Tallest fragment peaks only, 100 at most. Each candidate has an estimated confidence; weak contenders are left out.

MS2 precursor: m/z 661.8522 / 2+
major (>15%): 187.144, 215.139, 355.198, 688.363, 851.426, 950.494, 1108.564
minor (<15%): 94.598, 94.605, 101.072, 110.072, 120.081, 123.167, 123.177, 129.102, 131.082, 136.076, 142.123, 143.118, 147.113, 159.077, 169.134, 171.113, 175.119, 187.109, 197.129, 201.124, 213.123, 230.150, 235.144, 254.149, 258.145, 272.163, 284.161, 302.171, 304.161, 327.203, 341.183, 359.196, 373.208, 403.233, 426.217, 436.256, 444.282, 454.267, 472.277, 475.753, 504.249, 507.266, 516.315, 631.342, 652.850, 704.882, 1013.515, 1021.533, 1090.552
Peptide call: TISAVYGDLVER (99%)
Formula: C58H95N15O20
Share of listed intensity explained: 90%
Backbone bonds with an ion: 10 of 11
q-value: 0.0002
Source protein: ATP-citrate synthase (WBGene00276589, A0A2A6B4Z6)
Protein positions: 838-849
Protein's organism: Pristionchus pacificus
Observed mass: 1321.690 Da
Order taken from the database: T1-I2
Matched peaks:
- int(SA-CO), 131.08
- immonium Y, 136.08
- int(AV-CO), 143.12
- int(SA), 159.08
- int(AV), 171.11
- y1, 175.12
- a2, 187.14
- b2-H2O, 197.13
- int(IS), 201.12
- b2, 215.14
- int(ISA-H2O), 254.15
- int(SAV), 258.15
- int(ISA), 272.16
- b3-H2O, 284.16
- b3, 302.17
- y2, 304.16
- b4-H2O, 355.20
- b4, 373.21
- y3, 403.23
- y7^2+, 426.22
- a5, 444.28
- b5-H2O, 454.27
- b5, 472.28
- y8^2+, 475.75
- y4, 516.32
- y5, 631.34
- parent-H2O^2+, 652.85
- y6, 688.36
- y7, 851.43
- y8, 950.49
- y9, 1021.53
- y10-H2O, 1090.55
- y10, 1108.56

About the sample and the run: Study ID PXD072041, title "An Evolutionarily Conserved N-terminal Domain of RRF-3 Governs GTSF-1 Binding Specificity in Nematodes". The study covers Caenorhabditis briggsae and Pristionchus pacificus. Experimental condition: material: whole animals (gravid adults); genotype: wild type; treatment: IgG control (rabbit IgG); time: adult; extract: immunoprecipitation. Proteins were subjected to digestion with trypsin. The spectra come from Q Exactive Plus, and fragmentation was by HCD.